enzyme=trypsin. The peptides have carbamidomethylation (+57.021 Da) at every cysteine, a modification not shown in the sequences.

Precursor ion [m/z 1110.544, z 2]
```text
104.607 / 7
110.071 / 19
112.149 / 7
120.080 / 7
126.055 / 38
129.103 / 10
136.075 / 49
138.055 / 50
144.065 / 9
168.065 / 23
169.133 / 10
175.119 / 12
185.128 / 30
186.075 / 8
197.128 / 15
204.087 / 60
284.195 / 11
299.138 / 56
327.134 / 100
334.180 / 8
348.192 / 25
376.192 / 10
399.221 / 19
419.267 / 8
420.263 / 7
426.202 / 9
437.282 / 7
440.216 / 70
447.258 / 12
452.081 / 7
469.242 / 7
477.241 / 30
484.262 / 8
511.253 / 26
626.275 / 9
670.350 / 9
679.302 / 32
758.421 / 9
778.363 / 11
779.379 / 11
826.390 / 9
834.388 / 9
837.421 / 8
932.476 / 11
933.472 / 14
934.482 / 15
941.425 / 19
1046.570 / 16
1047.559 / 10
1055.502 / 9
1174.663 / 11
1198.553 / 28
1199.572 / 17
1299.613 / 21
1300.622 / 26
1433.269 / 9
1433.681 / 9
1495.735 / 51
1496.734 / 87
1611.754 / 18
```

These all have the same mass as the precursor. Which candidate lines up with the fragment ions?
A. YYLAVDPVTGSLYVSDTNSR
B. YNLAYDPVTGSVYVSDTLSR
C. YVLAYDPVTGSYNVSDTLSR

Answer: A, YYLAVDPVTGSLYVSDTNSR.

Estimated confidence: high
Marked peaks:
- 175.119: y1
- 376.192: y3
- 477.241: y4
- 679.302: y6
- 778.363: y7
- 941.425: y8
- 1198.553: y11
- 1299.613: y12
- 1495.735: y14
- 327.134: b2
- 440.216: b3
- 511.253: b4
- 299.138: a2
- 169.133: internal PV-CO
- 185.128: internal LA
- 197.128: internal PV
- 284.195: internal LAV
- 348.192: internal YLA
- 399.221: internal LAVD
- 447.258: internal YLAV
- 136.075: imm(Y)
- 1300.622: y12 iso1
- 1496.734: y14 iso1